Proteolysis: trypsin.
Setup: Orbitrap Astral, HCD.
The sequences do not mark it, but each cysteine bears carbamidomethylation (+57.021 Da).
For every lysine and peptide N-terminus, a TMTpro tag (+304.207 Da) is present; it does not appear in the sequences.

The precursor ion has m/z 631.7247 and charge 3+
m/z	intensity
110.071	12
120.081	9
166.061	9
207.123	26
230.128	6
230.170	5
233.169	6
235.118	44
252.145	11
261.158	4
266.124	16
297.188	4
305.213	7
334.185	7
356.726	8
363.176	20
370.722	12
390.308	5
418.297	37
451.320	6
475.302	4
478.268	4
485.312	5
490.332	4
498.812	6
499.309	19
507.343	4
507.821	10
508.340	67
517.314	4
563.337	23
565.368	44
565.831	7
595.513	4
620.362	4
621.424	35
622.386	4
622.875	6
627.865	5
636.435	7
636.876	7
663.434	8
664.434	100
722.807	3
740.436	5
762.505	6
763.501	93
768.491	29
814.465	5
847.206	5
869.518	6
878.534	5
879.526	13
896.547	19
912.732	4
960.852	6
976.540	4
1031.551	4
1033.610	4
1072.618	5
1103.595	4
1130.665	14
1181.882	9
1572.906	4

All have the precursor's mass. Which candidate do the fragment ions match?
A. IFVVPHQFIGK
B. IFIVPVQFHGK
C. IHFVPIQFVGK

A

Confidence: confident
Assignments: imm(H) = 110.071, imm(F) = 120.081, int(PH-CO) = 207.123, int(PH) = 235.118, int(FI) = 261.158, int(HQ) = 266.124, tag ion = 305.213, int(VPH) = 334.185, int(PHQ) = 363.176, a1 = 390.308, b1 = 418.297, y1 = 451.320, y2-H2O = 490.332, b6++ = 499.309, y2 = 508.340, y6++ = 517.314, b7++ = 563.337, b2 = 565.368, y7++ = 565.831, y3 = 621.424, b8-H2O++ = 627.865, a3 = 636.435, b8++ = 636.876, b3 = 664.434, b4 = 763.501, y4 = 768.491, y5-NH3 = 879.526, y5 = 896.547, y6 = 1033.610, y7 = 1130.665